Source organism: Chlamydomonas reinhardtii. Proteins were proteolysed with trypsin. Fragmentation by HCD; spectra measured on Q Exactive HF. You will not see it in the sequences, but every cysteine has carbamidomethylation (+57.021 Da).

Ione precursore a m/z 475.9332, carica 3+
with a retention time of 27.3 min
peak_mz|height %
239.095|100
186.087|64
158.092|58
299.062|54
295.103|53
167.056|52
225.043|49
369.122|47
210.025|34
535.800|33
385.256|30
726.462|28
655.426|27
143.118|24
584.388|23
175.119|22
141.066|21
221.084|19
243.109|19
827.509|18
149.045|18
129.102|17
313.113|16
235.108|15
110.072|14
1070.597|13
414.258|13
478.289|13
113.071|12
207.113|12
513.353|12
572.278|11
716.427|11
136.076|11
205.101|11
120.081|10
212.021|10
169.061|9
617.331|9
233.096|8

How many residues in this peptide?
15 amino acid residues.

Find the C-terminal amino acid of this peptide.
That is arginine (R).

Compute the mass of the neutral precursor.
Using (m/z − 1.00728) × 3, the mass is 1424.778 Da.

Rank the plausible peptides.
NAGLN(deam)GATAAAKPLR (99%)

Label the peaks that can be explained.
{"a_2": 158.092, "b_2-NH3": 169.061, "y_1": 175.119, "b_2": 186.087, "b_3": 243.109, "y_3": 385.256, "y_8++": 414.258, "y_10++": 478.289, "y_4": 513.353, "y_11++": 535.800, "y_5": 584.388, "b_14-H2O++": 617.331, "y_6": 655.426, "y_7": 726.462, "y_8": 827.509, "y_11": 1070.597}

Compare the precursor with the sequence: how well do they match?
Error +2.9 ppm vs. calculated m/z 475.9318.

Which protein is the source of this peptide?
Uncharacterized protein (CHLRE_09g392867v5, A0A2K3DCH9), residues 2696 to 2710; it is shared, with other genes numbering 1.

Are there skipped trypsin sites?
No missed cleavages.